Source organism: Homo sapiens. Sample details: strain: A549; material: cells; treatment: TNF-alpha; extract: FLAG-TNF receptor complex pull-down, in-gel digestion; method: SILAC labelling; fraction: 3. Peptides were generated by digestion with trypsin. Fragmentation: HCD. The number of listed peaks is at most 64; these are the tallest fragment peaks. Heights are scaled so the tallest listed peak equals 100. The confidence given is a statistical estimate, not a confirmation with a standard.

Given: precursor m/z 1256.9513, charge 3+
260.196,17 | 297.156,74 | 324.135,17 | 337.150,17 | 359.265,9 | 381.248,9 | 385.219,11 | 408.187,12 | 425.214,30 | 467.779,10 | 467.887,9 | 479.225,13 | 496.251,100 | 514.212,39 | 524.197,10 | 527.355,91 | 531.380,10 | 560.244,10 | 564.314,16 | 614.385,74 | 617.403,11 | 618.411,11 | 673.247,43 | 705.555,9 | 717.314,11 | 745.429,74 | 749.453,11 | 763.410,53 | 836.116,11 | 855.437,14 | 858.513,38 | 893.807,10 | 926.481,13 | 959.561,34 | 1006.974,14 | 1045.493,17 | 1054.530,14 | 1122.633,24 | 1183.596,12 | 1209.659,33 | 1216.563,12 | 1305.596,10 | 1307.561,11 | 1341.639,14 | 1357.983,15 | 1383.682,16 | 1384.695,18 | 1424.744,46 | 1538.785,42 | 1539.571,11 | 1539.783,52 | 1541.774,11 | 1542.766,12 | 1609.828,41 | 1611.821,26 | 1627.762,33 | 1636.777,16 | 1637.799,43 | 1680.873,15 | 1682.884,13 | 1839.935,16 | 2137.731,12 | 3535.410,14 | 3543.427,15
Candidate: AQPGAAPGIYQQSAEASSSQGTAANSQSYTIMSPAVLK as its M+1 isotope [0.90]
Molecular formula: C160H255N45O58S; Bonds covered: 20 of 37; Source protein: RNA-binding protein 10 (RBM10, P98175); Residues: 499-536; Protein's organism: Homo sapiens; Neutral mass: 3767.832 Da (M+1 peak)
Fragment matches:
- y2, 260.196
- y3, 359.265
- y5, 527.355
- y6, 614.385
- y7, 745.429
- y8, 858.513
- y9, 959.561
- y10, 1122.633
- y11, 1209.659
- y13, 1424.744
- y14, 1538.785
- y15, 1609.828
- y16, 1680.873
- y32 2+, 1636.777
- b3, 297.156
- b5, 425.214
- b6, 496.251
- b9, 763.410
- b10, 926.481
- b11, 1054.530
- b17, 1627.762
- b4-NH3, 337.150
- b5-NH3, 408.187
- b6-NH3, 479.225
- PAVL internal, 381.248
- y14 isotope, 1539.783